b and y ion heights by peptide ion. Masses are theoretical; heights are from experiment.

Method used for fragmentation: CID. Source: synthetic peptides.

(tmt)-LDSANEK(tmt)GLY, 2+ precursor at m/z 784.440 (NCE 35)
	1225.626:27.00 "y9"
	1110.599:79.98 "y8"
	1023.567:11.00 "y7"
	952.530:14.00 "y6"
	859.436:28.00 "b6"
	838.487:8.00 "y5"
	730.393:11.00 "b5"
	709.445:33.01 "y4"
	693.903:100.00 "b9(2+)"
	637.361:42.99 "b8(2+)"
	616.350:11.00 "b4"
	608.851:33.01 "b7(2+)"
	545.313:9.00 "b3"
	476.769:2.00 "y6(2+)"
	458.281:77.00 "b2"
	343.254:15.00 "b1"

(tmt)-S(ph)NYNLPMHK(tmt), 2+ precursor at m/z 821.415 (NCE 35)
	1266.554:11.00 "b8"
	1245.661:14.00 "y8"
	1131.618:6.00 "y7"
	1129.495:6.00 "b7"
	968.555:11.00 "y6"
	901.402:50.98 "b5"
	854.512:18.01 "y5"
	788.318:39.99 "b4"
	741.428:100.00 "y4"
	674.275:7.00 "b3"
	644.375:3.00 "y3"
	633.781:21.00 "b8(2+)"
	623.334:2.00 "y8(2+)"
	566.313:6.00 "y7(2+)"
	513.335:15.00 "y2"
	511.211:1.00 "b2"
	397.169:8.00 "b1"
	376.276:21.00 "y1"

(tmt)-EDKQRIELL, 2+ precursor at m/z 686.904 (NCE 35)
	1128.621:11.00 "b7"
	999.578:2.00 "b6"
	899.567:3.00 "y7"
	643.414:1.00 "y5"
	621.356:100.00 "b8(2+)"
	564.814:77.98 "b7(2+)"
	500.293:6.00 "b6(2+)"
	450.287:7.00 "y7(2+)"
	386.240:2.00 "y6(2+)"
	245.186:2.00 "y2"

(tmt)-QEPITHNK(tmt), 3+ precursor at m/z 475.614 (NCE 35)
	798.456:37.01 "b5"
	728.425:13.00 "y4"
	697.408:38.99 "b4"
	627.378:29.00 "y3"
	584.324:10.00 "b3"
	534.306:6.00 "y7(2+)"
	525.282:31.01 "b7(2+)"
	490.319:100.00 "y2"
	487.271:49.00 "b2"
	468.261:11.00 "b6(2+)"
	421.258:2.00 "y5(2+)"
	376.276:36.01 "y1"
	364.716:42.99 "y4(2+)"
	358.229:8.00 "b1"
	314.192:49.00 "y3(2+)"
	188.642:1.00 "y1(2+)"

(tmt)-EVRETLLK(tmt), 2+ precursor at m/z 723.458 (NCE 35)
	1087.704:9.00 "y7"
	1070.641:17.00 "b7"
	988.635:1.00 "y6"
	957.557:4.00 "b6"
	844.473:2.00 "b5"
	832.534:7.00 "y5"
	743.425:6.00 "b4"
	703.492:18.99 "y4"
	614.382:6.00 "b3"
	602.444:6.00 "y3"
	544.355:100.00 "y7(2+)"
	535.824:3.00 "b7(2+)"
	494.821:2.00 "y6(2+)"
	489.360:7.00 "y2"
	458.281:4.00 "b2"
	376.276:16.00 "y1"
	359.213:4.00 "b1"

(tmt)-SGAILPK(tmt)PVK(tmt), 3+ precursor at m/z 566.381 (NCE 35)
	1139.792:2.00 "y6"
	1026.708:11.00 "y5"
	929.655:4.00 "y4"
	690.971:12.00 "y9(2+)"
	671.429:50.00 "b5"
	662.460:5.00 "y8(2+)"
	661.434:11.00 "b9(2+)"
	626.941:7.00 "y7(2+)"
	611.900:4.00 "b8(2+)"
	572.397:32.01 "y3"
	570.399:4.00 "y6(2+)"
	558.345:47.00 "b4"
	513.857:100.00 "y5(2+)"
	475.344:7.00 "y2"
	465.331:4.00 "y4(2+)"
	445.261:20.00 "b3"
	376.276:24.00 "y1"
	374.224:3.00 "b2"
	317.202:3.00 "b1"
	286.702:1.00 "y3(2+)"
	188.642:1.00 "y1(2+)"

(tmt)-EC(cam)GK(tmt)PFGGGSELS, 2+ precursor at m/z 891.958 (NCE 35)
	1424.704:9.00 "y12"
	1264.673:5.00 "y11"
	1234.665:2.00 "b7"
	1207.652:3.00 "y10"
	1177.644:8.00 "b6"
	1030.576:1.00 "b5"
	933.523:38.99 "b4"
	850.394:24.00 "y9"
	839.437:79.98 "b12(2+)"
	782.895:100.00 "b11(2+)"
	718.374:23.00 "b10(2+)"
	674.858:14.00 "b9(2+)"
	646.347:12.00 "b8(2+)"
	632.840:4.00 "y11(2+)"
	617.836:14.00 "b7(2+)"
	606.273:2.00 "y7"
	604.330:2.00 "y10(2+)"
	589.326:14.00 "b6(2+)"
	576.265:4.00 "b3"
	519.243:4.00 "b2"
	359.213:8.00 "b1"

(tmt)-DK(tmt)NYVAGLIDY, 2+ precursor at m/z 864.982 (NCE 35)
	1384.767:3.00 "y10"
	1319.772:3.00 "b8"
	1206.688:3.00 "b7"
	1149.667:5.00 "b6"
	1078.630:9.00 "b5"
	979.561:3.00 "b4"
	816.498:1.00 "b3"
	774.445:100.00 "b10(2+)"
	716.932:39.99 "b9(2+)"
	702.455:4.00 "b2"
	660.390:64.99 "b8(2+)"
	651.335:2.00 "y6"
	603.848:48.00 "b7(2+)"
	575.337:11.00 "b6(2+)"
	539.818:14.00 "b5(2+)"
	345.197:4.00 "b1"